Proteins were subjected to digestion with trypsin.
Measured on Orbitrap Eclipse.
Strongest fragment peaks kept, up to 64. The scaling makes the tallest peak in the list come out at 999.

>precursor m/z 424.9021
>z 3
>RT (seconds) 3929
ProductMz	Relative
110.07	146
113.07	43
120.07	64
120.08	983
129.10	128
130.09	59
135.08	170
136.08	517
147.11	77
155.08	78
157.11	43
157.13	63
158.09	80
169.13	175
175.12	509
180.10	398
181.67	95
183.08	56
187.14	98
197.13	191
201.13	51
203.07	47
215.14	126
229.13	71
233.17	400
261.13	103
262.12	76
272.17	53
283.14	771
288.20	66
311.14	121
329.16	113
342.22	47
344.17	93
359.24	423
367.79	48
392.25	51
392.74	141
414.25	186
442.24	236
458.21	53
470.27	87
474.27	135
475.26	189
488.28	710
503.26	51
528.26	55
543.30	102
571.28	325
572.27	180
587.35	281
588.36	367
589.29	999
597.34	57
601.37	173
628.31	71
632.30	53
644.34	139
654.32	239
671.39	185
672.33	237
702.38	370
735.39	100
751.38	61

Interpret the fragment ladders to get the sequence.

Precursor at m/z 424.9021 and 3+, hence neutral mass 1271.684 Da.

y series (read from the C-terminus; start 19.018, water plus a proton):
y1 175.12: +156.10 = R
y2 288.20: +113.08 = L/I
y3 359.24: +71.04 = A
y4 488.28: +129.04 = E
y5 601.37: +113.09 = L/I
MH+ - last y ion: 671.32 = a stretch of undetermined residues

b ions, from the N-terminus, starting at a proton (1.007):
b 329.16: +328.15 = a stretch of undetermined residues
b 442.24: +113.08 = L/I
b 571.28: +129.04 = E
b 672.33: +101.05 = T

Combined: [328.15 Da]LETLEALR. These steps give only the mass of each gap. Leu and Ile weigh the same, so both are written L.

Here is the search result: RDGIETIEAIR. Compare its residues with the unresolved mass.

Gap 328.15 -> RDG (328.150)
Its calculated mass is 1271.683 Da, and the precursor gives 1271.684.

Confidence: 99%
Ions assigned: 488.28 = y4, 175.12 = y1, 359.24 = y3, 571.28 = b5, 654.32 = b6-H2O, 672.33 = b6, 442.24 = b4, 414.25 = a4, 601.37 = y5, 644.34 = a6, 329.16 = b3, 470.27 = y4-H2O, 158.09 = y1-NH3, 288.20 = y2, 342.22 = y3-NH3, 157.11 = y1-H2O